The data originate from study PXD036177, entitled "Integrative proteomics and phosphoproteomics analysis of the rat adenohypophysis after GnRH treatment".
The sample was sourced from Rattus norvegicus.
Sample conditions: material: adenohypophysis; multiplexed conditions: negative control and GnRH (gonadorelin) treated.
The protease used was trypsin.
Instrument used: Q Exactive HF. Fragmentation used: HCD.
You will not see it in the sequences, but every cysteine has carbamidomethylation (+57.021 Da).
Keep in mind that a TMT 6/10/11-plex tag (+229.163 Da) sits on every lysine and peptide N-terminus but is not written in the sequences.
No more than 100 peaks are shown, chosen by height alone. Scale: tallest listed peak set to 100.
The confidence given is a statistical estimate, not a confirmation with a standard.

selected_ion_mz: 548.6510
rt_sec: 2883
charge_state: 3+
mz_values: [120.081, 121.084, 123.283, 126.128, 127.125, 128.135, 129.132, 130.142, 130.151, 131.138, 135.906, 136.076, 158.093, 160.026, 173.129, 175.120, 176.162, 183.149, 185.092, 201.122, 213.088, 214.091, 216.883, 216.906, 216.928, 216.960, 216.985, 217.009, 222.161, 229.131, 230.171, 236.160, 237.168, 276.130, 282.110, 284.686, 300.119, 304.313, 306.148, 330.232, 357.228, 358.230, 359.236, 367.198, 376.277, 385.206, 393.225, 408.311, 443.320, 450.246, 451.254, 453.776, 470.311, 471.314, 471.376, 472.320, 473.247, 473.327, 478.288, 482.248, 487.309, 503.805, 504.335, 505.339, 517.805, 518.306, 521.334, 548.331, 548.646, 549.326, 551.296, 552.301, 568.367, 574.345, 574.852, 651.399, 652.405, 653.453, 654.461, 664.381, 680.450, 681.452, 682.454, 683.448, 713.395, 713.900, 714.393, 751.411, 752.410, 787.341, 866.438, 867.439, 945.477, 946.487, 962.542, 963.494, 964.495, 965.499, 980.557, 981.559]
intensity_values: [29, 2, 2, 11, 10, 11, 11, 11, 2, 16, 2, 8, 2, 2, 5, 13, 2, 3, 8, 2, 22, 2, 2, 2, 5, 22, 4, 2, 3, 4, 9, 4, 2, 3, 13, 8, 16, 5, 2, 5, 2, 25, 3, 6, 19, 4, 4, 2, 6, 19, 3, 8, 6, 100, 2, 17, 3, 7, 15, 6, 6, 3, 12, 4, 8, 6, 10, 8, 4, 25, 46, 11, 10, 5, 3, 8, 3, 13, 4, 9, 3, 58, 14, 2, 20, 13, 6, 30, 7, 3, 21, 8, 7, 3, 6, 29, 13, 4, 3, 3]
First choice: QLPLPDSITGFAR (firm, 99%)
Calculated monoisotopic mass: 1642.9245 Da
Error: +4.0 ppm
Intensity explained: 70%
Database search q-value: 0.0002
Protein match: CDGSH iron-sulfur domain-containing protein 2 (Cisd2, A0ABK0LB68)
Protein positions: 20-32
Neutral mass: 1642.931 Da
Residues the ladder does not order: F11-A12
Peaks accounted for:
120.08	F immonium
121.08	F immonium iso1
126.13	reporter
127.13	reporter
128.14	reporter
129.13	reporter
130.14	reporter
131.14	reporter
158.09	y1-17
173.13	int. SI-28
175.12	y1
185.09	int. PD-28
201.12	int. SI
213.09	int. PD
214.09	int. PD iso1
229.13	y2-17
230.17	whole tag
282.11	int. PDS-18
300.12	int. PDS
306.15	int. TGF
330.23	a1
358.23	b1
359.24	b1 iso1
393.23	y3
443.32	a2
450.25	y4
451.25	y4 iso1
471.31	b2
472.32	b2 iso1
473.25	y9-18^2+
473.33	b2 iso2
482.25	y9^2+
548.65	precursor^3+
551.30	y5
552.30	y5 iso1
568.37	b3
653.45	a4
654.46	a4 iso1
664.38	y6
681.45	b4
682.45	b4 iso1
751.41	y7
752.41	y7 iso1
866.44	y8
867.44	y8 iso1
945.48	y9-18
946.49	y9-18 iso1
963.49	y9
964.50	y9 iso1
965.50	y9 iso2
980.56	b7
981.56	b7 iso1